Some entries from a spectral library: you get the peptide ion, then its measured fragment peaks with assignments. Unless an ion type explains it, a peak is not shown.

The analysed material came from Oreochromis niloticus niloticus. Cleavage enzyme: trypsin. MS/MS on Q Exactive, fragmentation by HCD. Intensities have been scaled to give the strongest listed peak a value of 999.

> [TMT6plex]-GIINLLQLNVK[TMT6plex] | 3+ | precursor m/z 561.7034
101.071/233 [Q immonium];214.155/54 [int LQ-CO];228.134/86 [int IN];230.170/397 [intact tag];242.149/93 [int LQ];
287.191/55 [b1+];372.281/77 [a2+];376.275/707 [y1+];400.275/246 [b2+];475.344/280 [y2+];
513.360/233 [b3+];572.360/77 [y3-NH3+];589.386/428 [y3+];599.409/46 [a4+];627.402/999 [b4+];
702.471/209 [y4+];712.492/132 [a5+];740.486/635 [b5+];813.502/80 [y5-NH3+];830.529/94 [y5+];
853.569/185 [b6+];981.628/61 [b7+]
How sure: very high

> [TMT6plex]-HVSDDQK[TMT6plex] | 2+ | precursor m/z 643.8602
110.072/69 [H immonium];230.171/999 [intact tag];339.235/170 [a1+];367.230/557 [b1+];376.276/143 [y1+];
438.304/48 [a2+];466.299/218 [b2+];486.326/30 [y2-H2O+];487.308/59 [y2-NH3+];504.336/408 [y2+];
553.331/43 [b3+];619.363/196 [y3+];634.854/48 [p-H2O++];668.358/178 [b4+];734.390/66 [y4+];
765.372/18 [b5-H2O+];783.385/249 [b5+];821.423/291 [y5+];911.441/46 [b6+];920.490/241 [y6+]
How sure: very high

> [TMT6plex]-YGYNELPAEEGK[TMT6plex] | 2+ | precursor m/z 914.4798
230.171/999 [intact tag];365.240/127 [a1+];376.275/220 [y1+];393.234/195 [b1+];433.298/437 [y2+];
450.255/147 [b2+];562.341/150 [y3+];613.318/62 [b3+];727.361/118 [b4+];828.412/118 [a5+];
856.404/347 [b5+];859.477/703 [y6+];905.973/98 [p-NH3++];941.494/118 [a6+];969.490/326 [b6+];
972.557/54 [y7+]
How sure: very high

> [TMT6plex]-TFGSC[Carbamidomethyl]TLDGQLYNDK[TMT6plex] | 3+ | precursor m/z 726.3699
101.071/131 [Q immonium];120.081/87 [F immonium];136.076/521 [Y immonium];173.056/117 [int DG];186.087/145 [int GQ];
230.170/999 [intact tag];301.114/99 [int DGQ];331.217/150 [b1+];376.275/691 [y1+];478.286/115 [b2+];
491.303/258 [y2+];535.308/149 [b3+];605.346/550 [y3+];622.340/220 [b4+];754.376/88 [a5+];
768.409/547 [y4+];782.370/220 [b5+];865.406/157 [b6-H2O+];881.493/164 [y5+];883.418/336 [b6+];
996.501/128 [b7+];1111.528/114 [b8+]
How sure: very high

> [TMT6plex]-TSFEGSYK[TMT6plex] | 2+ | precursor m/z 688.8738
120.081/98 [F immonium];230.170/999 [intact tag];303.222/60 [a1+];331.218/112 [b1+];376.275/255 [y1+];
418.250/90 [b2+];539.338/51 [y2+];683.393/103 [y4+];694.361/66 [b4+];812.432/67 [y5+];
1046.533/68 [y7+]
How sure: very high